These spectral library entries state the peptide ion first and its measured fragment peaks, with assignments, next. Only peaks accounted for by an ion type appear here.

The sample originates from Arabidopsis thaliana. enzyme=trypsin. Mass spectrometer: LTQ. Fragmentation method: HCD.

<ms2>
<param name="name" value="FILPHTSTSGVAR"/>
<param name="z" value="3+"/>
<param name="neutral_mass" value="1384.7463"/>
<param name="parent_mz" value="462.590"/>
<mz>110.071 120.081 175.119 233.165 261.159 449.230 458.235 497.755 506.762 677.358 778.407</mz>
<abundance>308 1000 215 523 134 266 267 114 242 136 196</abundance>
<label>"imm. H" "imm. F" "y1" "a2" "b2" "y9-H2O^2" "y9^2" "y10-H2O^2" "y10^2" "y7" "y8"</label>
</ms2>
Conf.: firm

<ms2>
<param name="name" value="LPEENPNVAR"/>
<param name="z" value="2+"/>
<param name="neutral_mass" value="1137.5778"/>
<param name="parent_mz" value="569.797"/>
<mz>102.055 143.118 171.113 175.119 183.149 199.107 211.144 227.102 246.155 356.145 470.185 504.248 504.743 513.254 556.320 670.362 799.405 928.448 1025.499</mz>
<abundance>83 177 106 281 206 203 159 321 95 147 123 110 112 1000 475 271 374 336 120</abundance>
<label>"imm. E" "int. VA-CO" "int. VA" "y1" "a2" "int. PE-CO" "b2" "int. PE" "y2" "int. PEE" "int. PEEN" "y9-H2O^2" "y9-NH3^2" "y9^2" "y5" "y6" "y7" "y8" "y9"</label>
</ms2>
Conf.: firm

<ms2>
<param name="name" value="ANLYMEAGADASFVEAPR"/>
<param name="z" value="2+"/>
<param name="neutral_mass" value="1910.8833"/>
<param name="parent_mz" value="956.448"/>
<mz>136.076 175.119 186.087 272.172 299.171 343.208 462.235 472.251 776.322 805.421 876.457 991.484 1062.521 1119.540 1190.578 1319.621 1450.661</mz>
<abundance>243 189 954 326 1000 399 174 179 169 179 415 365 210 839 592 415 338</abundance>
<label>"imm. Y" "y1" "b2" "y2" "b3" "y3" "b4" "y4" "b7-NH3" "y7" "y8" "y9" "y10" "y11" "y12" "y13" "y14"</label>
</ms2>
Conf.: firm